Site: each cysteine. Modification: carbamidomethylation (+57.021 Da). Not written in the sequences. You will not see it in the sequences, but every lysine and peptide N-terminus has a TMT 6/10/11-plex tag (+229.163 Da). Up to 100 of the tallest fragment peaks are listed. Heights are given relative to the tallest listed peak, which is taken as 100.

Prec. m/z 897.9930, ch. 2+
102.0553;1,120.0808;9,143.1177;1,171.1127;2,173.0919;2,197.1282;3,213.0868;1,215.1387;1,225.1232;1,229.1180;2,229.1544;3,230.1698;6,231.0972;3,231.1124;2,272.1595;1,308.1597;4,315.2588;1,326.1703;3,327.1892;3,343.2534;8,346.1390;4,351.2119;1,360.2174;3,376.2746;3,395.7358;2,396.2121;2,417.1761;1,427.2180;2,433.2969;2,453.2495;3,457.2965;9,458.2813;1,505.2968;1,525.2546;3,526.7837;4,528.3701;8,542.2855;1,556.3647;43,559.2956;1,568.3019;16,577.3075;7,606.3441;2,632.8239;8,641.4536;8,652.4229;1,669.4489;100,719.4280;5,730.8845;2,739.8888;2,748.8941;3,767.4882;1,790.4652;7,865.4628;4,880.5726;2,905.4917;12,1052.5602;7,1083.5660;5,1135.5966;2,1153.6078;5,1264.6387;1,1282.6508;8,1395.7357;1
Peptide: ASEVLMDMLAEK 0.35 / anything else 0.65
Measured neutral mass: 1793.971 Da
Labelled peaks: 376.27 -> y1+; 525.25 -> y7-NH3++; 102.06 -> immonium E; 230.17 -> cleaved tag

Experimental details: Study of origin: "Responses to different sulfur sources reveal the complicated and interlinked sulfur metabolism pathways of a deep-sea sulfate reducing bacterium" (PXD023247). Source species: Oceanidesulfovibrio marinus. Sample details: run type: fraction series; strain: CS1; material: cells. The protease here was trypsin. Fragmentation by HCD; spectra measured on Q Exactive Plus.